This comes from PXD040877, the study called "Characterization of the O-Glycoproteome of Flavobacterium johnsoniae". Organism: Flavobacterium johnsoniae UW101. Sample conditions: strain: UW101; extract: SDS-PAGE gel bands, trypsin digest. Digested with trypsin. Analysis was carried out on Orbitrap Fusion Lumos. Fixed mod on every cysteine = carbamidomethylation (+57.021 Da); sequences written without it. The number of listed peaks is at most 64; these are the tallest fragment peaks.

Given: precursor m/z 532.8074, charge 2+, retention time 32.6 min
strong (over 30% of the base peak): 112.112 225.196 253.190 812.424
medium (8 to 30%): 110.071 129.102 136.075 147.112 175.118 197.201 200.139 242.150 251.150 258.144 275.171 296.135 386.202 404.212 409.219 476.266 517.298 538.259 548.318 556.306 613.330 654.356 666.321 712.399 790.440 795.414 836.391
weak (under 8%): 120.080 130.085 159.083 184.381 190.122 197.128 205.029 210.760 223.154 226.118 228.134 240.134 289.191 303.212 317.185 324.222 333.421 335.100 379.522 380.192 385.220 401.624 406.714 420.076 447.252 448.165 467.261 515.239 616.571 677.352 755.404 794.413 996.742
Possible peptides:
1) [+26.0157]-ILGTHIEQK: 0.25
Neutral mass: 1063.600 Da
Explained peaks:
m/z 110.071: Imm-H
m/z 112.112: a1+
m/z 129.102: y1-H2O+
m/z 130.085: y1-NH3+
m/z 147.112: y1+
m/z 223.154: int(HI-CO)
m/z 225.196: a2+
m/z 251.150: int(HI)
m/z 253.190: b2+
m/z 258.144: y2-NH3+
m/z 275.171: y2+
m/z 296.135: int(GTH)
m/z 380.192: int(HIE)
m/z 386.202: y3-H2O+
m/z 404.212: y3+
m/z 406.714: y7++
m/z 409.219: int(LGTH)
m/z 517.298: y4+
m/z 548.318: b5+
m/z 654.356: y5+
m/z 755.404: y6+
m/z 790.440: b7+
m/z 794.413: y7-H2O+
m/z 812.424: y7+